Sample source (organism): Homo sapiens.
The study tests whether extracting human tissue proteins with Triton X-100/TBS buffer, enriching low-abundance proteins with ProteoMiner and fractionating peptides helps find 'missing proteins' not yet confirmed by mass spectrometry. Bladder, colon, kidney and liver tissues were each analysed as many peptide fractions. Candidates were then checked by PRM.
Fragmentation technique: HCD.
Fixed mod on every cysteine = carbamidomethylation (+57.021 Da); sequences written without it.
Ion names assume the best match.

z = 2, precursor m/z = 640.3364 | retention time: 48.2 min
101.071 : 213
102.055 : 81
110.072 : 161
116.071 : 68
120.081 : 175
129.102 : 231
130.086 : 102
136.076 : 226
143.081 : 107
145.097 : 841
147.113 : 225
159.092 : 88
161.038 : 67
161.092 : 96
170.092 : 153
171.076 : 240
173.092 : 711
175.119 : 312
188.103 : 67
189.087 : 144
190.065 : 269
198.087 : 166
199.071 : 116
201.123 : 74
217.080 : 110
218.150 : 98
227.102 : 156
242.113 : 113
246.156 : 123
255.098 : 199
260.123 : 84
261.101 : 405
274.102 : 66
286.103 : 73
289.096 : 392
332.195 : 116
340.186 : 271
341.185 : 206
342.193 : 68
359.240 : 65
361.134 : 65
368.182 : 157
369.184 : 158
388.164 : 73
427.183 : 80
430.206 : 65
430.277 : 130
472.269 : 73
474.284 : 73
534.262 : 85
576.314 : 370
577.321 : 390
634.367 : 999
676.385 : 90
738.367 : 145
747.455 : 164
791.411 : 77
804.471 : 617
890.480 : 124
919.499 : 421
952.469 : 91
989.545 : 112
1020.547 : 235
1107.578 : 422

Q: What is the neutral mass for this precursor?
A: That works out to 1278.658 Da: (m/z − 1.00728) × 2.

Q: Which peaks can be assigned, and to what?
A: 175.119 y1+ +R, 246.156 y2+ +A, 359.240 y3+ +I, 430.277 y4+ +A, 634.367 y6+ +GF, 747.455 y7+ +I, 804.471 y8+ +G, 919.499 y9+ +D, 1020.547 y10+ +T, 1107.578 y11+ +S, 173.092 b2+ +TA, 260.123 b3+ +S, 242.113 b3-H2O+, 145.097 a2+, 161.092 internal-ST-CO, 171.076 internal-ST-H2O, 189.087 internal-ST, 199.071 internal-TD-H2O, 217.080 internal-TD, 274.102 internal-TDG, 332.195 internal-FAI, 361.134 internal-STDG, 120.081 immonium F

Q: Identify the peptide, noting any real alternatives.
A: TASTDGIGFAIAR, confident, 99%